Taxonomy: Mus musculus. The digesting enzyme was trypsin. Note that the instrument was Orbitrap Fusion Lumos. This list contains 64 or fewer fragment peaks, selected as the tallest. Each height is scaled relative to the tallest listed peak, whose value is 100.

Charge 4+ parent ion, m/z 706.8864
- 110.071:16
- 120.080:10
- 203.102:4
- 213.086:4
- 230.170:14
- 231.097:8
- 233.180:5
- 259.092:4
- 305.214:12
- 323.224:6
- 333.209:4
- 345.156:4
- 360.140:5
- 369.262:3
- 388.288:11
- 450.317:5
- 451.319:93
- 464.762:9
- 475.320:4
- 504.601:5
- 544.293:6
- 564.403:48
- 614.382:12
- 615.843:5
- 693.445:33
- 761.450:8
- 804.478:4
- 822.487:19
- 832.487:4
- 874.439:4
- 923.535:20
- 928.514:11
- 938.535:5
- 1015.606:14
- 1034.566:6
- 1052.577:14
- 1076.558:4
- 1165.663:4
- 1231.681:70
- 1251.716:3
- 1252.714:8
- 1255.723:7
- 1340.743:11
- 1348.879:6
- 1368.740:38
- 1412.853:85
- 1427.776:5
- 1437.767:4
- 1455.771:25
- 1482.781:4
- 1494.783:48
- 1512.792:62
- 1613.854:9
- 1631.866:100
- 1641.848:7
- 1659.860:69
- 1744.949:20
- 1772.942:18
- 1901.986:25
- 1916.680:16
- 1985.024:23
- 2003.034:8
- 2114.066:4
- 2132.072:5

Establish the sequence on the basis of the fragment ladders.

Precursor m/z 706.8864, charge 4+, neutral mass 2823.516 Da.

y ladder, read from the C-terminal end, beginning with water plus a proton (19.018):
y1 451.319: +432.301 = K(+304.21)
y2 564.403: +113.084 = L/I
y3 693.445: +129.042 = E
y4 822.487: +129.042 = E
y5 923.535: +101.048 = T
y6 1052.577: +129.042 = E
y7 1165.663: +113.086 = L/I
MH+ - last y ion: 1658.86 = an unread stretch

b ions in order from the N-terminus, measured from a proton (1.007):
b ion 1015.606: +1014.599 = an unread stretch
b ion 1231.681: +216.075 = perhaps C + L/I, or D + T, or E + S (order unknown)
b ion 1368.740: +137.059 = H
b ion 1455.771: +87.031 = S
b ion 1512.792: +57.021 = G
b ion 1659.860: +147.068 = F
b ion 1772.942: +113.082 = L/I
b ion 1901.986: +129.044 = E
b ion 2003.034: +101.048 = T
b ion 2132.072: +129.038 = E
Delta (MH+ - H2O - last b): 674.44 = an unread stretch

Partial sequence: [1014.599 Da][216.075 Da]HSGFLETEELK(+304.21). L is written for L/I.

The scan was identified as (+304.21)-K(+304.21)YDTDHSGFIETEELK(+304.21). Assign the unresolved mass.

- (+304.21)-K(+304.21)YD: calculated 1014.600, observed 1014.599
- TD: calculated 216.075, observed 216.075
Peptide mass: 2823.511 Da (calculated).

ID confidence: high
Explained peaks: 1631.866 a9, 451.319 y1, 1231.681 b5, 1659.860 b9, 1512.792 b8, 564.403 y2, 1494.783 b8-18, 1368.740 b6, 693.445 y3, 1901.986 b11, 1455.771 b7, 1985.024 b12-18, 923.535 y5, 1744.949 a10, 822.487 y4, 1772.942 b10, 110.071 H immonium, 1052.577 y6, 1015.606 b3, 305.214 tag ion, 1340.743 a6, 120.080 F immonium, 2003.034 b12, 231.097 internal ET, 1641.848 b9-18, 1034.566 y6-18, 1427.776 a7, 360.140 internal ETE, 2132.072 b13, 203.102 internal ET-28, 804.478 y4-18, 1437.767 b7-18, 213.086 internal ET-18, 259.092 internal EE, 2114.066 b13-18, 1165.663 y7, 369.262 b1^2